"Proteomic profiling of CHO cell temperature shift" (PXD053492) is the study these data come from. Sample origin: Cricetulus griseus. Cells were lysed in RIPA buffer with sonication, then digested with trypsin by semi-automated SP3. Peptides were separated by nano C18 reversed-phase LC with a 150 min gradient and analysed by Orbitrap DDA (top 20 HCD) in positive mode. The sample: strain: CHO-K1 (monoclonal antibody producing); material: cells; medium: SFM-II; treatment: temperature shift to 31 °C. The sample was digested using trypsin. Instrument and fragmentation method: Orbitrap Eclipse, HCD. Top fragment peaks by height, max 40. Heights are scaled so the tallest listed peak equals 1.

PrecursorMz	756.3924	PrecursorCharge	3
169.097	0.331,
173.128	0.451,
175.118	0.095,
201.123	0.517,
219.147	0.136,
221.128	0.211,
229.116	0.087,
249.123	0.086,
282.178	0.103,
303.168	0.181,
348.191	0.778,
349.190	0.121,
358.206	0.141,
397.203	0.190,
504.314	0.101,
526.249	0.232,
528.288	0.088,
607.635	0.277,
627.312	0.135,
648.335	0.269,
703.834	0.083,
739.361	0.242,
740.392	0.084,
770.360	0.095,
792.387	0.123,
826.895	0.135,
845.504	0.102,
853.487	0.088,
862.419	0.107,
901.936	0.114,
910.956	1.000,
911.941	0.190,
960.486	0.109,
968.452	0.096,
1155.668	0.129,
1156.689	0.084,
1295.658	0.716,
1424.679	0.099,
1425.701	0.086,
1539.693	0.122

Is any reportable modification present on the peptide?
No modifications to list.

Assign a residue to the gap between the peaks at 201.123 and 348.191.
Peak-to-peak difference 147.068; matches phenylalanine (F), residue mass 147.068.

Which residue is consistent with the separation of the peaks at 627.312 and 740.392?
The observed gap, 113.080, agrees with the residue mass of leucine or isoleucine (L/I), 113.084.

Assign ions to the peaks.
175.118 is y1 +R, 627.312 is y5, 740.392 is y6 +L, 853.487 is y7 +L, 1295.658 is y11, 648.335 is y11^2+, 1424.679 is y12 +E, 770.360 is y13^2+ +D, 826.895 is y14^2+ +L, 862.419 is y15^2+ +A, 910.956 is y16^2+ +P, 960.486 is y17^2+ +V, 201.123 is b2 +SL, 348.191 is b3 +F, 901.936 is y16-18^2+, 173.128 is a2, 169.097 is internal-PA, 229.116 is internal-LD, 282.178 is internal-PAL, 526.249 is internal-PALDE

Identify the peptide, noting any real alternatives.
SLFVPALDEPETDLLSHLDR
Estimated probability: 90%

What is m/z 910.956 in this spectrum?
The signal at m/z 910.956 is annotated y16^2+: the last 16 residues (PALDEPETDLLSHLDR), charge 2+.